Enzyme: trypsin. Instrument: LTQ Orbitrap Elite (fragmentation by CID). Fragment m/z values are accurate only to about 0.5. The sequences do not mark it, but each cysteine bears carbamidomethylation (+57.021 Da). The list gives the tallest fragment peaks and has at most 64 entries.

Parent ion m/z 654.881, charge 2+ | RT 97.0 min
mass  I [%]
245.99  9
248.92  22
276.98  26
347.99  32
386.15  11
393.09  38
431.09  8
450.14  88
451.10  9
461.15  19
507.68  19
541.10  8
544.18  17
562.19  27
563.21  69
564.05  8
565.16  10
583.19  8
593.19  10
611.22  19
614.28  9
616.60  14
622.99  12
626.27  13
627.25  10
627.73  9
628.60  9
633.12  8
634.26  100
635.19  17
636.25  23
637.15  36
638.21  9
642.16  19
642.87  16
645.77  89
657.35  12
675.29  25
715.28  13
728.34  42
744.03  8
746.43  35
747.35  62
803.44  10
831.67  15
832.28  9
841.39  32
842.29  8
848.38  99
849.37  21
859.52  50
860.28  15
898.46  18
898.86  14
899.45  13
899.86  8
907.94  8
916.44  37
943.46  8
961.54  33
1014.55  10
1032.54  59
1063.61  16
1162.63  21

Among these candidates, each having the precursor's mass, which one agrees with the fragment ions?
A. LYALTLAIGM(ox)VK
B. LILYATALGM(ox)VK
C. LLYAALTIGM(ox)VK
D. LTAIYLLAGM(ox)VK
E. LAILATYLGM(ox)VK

A, that is, LYALTLAIGM(ox)VK. Compare the matched b and y ions: 19 for A, 11 for B, 12 for C, 11 for D and 11 for E.

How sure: very strong
Interpreted peaks: 245.99 (y2), 276.98 (b2), 347.99 (b3), 393.09 (y3), 450.14 (y4), 451.10 (y4 M+1), 461.15 (b4), 544.18 (b5-18), 562.19 (b5), 563.21 (y5), 564.05 (y5 M+1), 634.26 (y6), 635.19 (y6 M+1), 645.77 (p-18^2), 657.35 (b6-18), 675.29 (b6), 728.34 (b7-18), 746.43 (b7), 747.35 (y7), 841.39 (b8-18), 842.29 (b8-18 M+1), 848.38 (y8), 849.37 (y8 M+1), 859.52 (b8), 898.46 (b9-18), 916.44 (b9), 943.46 (y9-18), 961.54 (y9), 1014.55 (y10-18), 1032.54 (y10), 1063.61 (b10), 1162.63 (b11)